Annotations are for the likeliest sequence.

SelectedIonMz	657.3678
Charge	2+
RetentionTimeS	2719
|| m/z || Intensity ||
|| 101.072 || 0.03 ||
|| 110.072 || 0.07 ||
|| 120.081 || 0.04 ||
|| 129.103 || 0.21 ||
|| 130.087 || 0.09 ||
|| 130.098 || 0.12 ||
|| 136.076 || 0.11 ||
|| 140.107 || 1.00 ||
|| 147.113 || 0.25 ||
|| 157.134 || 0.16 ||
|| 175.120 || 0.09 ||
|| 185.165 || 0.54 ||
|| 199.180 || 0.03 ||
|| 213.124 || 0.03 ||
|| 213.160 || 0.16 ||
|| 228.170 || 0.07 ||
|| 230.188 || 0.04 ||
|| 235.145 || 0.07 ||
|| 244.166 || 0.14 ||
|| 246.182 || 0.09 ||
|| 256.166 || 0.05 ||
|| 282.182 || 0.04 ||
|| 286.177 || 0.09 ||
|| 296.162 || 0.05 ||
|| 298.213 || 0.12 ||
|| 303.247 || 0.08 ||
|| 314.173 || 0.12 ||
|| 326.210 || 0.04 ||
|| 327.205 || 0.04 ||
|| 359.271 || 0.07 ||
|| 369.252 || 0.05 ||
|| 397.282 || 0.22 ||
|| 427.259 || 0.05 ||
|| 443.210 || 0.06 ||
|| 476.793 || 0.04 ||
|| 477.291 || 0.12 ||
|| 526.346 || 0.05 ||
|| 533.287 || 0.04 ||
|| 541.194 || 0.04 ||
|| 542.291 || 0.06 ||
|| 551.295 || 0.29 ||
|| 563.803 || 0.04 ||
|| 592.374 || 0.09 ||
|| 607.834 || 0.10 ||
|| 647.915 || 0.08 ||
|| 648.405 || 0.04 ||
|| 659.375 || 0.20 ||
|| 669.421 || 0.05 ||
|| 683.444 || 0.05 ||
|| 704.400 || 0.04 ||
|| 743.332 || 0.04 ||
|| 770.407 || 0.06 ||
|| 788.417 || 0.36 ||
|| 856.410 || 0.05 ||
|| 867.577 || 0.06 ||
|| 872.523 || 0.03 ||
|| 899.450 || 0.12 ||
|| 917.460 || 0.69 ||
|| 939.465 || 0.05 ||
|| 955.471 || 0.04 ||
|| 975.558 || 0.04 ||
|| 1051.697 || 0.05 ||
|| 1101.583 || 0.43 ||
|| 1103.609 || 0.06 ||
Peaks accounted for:
129.103 → y1-H2O+
130.087 → y1-NH3+
147.113 → y1+
185.165 → a2+
213.160 → b2+
228.170 → y2-H2O+
246.182 → y2+
286.177 → internal K[Propionyl]E-CO
296.162 → internal K[Propionyl]E-H2O
298.213 → internal LK[Propionyl]
314.173 → internal K[Propionyl]E
359.271 → y3+
397.282 → b3+
427.259 → internal LK[Propionyl]E
542.291 → y9-H2O++
551.295 → y9++
607.834 → y10++
659.375 → y6+
770.407 → y7-H2O+
788.417 → y7+
899.450 → y8-H2O+
917.460 → y8+
955.471 → b8+
1101.583 → y9+
Interpretation: VLK[Propionyl]EEGNELVK
Confidence in the match: 0.90
Close rivals: none in contention
PTMs: propionylation on K3
Molecular formula: C58H100N14O20
Backbone bonds with an ion: 8 of 10
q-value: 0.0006
Protein's organism: Homo sapiens
Measured neutral mass: 1312.721 Da
Order taken from the database: G6-E8

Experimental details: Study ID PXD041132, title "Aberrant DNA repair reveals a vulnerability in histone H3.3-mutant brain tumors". The sample comes from Homo sapiens. Sample details: strain: U2OS; material: cells (histone gel bands from total extract). Cleaved with trypsin. Acquired on Q Exactive HF with HCD.